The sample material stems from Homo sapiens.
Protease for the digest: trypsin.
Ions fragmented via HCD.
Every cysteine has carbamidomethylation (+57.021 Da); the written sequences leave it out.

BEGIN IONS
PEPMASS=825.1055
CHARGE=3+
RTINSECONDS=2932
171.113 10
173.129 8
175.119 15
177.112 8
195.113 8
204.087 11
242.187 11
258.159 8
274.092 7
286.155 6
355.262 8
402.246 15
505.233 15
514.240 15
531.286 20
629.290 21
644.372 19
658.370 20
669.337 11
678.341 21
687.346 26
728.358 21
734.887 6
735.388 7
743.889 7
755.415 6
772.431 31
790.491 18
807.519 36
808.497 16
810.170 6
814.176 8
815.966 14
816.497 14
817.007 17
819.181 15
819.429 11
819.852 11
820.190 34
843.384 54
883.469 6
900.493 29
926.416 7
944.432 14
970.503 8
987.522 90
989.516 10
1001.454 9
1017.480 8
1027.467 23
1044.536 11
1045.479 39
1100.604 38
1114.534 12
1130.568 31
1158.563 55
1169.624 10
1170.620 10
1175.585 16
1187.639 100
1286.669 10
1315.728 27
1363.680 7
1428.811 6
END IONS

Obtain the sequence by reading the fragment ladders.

A precursor at m/z 825.1055 with charge 3+ means a neutral mass of 2472.295 Da.

We read the y series from the C-terminus, starting from water plus a proton (19.018):
y1 175.119: +156.101 = R
y3 402.246: +227.127 = a gap, perhaps A + R, or L/I + N, or Q + V
y4 531.286: +129.040 = E
y5 644.372: +113.086 = L/I
y6 772.431: +128.059 = Q
y7 900.493: +128.062 = Q
y8 987.522: +87.029 = S
y9 1100.604: +113.082 = L/I
y10 1187.639: +87.035 = S
y11 1315.728: +128.089 = K
y12 1428.811: +113.083 = L/I
Gap from the last y ion to MH+: 1044.49 = a gap that this step does not resolve

From the N-terminus, the b series, with one proton (1.007) as its origin:
b 629.290: +628.283 = a gap that this step does not resolve
b 728.358: +99.068 = V
b 843.384: +115.026 = D
b 944.432: +101.048 = T
b 1045.479: +101.047 = T
b 1158.563: +113.084 = L/I
b 1286.669: +128.106 = K

From these steps alone: (628.283 Da)VDTTLKSLSQQLE(227.127 Da)R. Leu and Ile weigh the same, so both are written L.

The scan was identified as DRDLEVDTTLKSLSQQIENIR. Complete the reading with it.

628.283 Da is DRDLE, whose residues add up to 628.282.
227.127 Da is NI, whose residues add up to 227.127.
Calculated mass 2472.282 Da; observed 2472.295 Da.

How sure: 90%
Explained peaks: 175.119 = y1, 242.187 = internal-LK, 402.246 = y3, 514.240 = b9-H2O++, 531.286 = y4, 629.290 = b5, 644.372 = y5, 658.370 = y11++, 678.341 = b12-H2O++, 687.346 = b12++, 728.358 = b6, 734.887 = b13-H2O++, 735.388 = b13-H2O++ isotope, 743.889 = b13++, 772.431 = y6, 815.966 = y14++, 819.429 = precursor-NH3+++, 843.384 = b7, 883.469 = y7-NH3, 900.493 = y7, 926.416 = b8-H2O, 944.432 = b8, 970.503 = y8-NH3, 987.522 = y8, 1017.480 = a9, 1027.467 = b9-H2O, 1045.479 = b9, 1100.604 = y9, 1130.568 = a10, 1158.563 = b10, 1169.624 = y10-H2O, 1170.620 = y10-NH3, 1187.639 = y10, 1286.669 = b11, 1315.728 = y11, 1428.811 = y12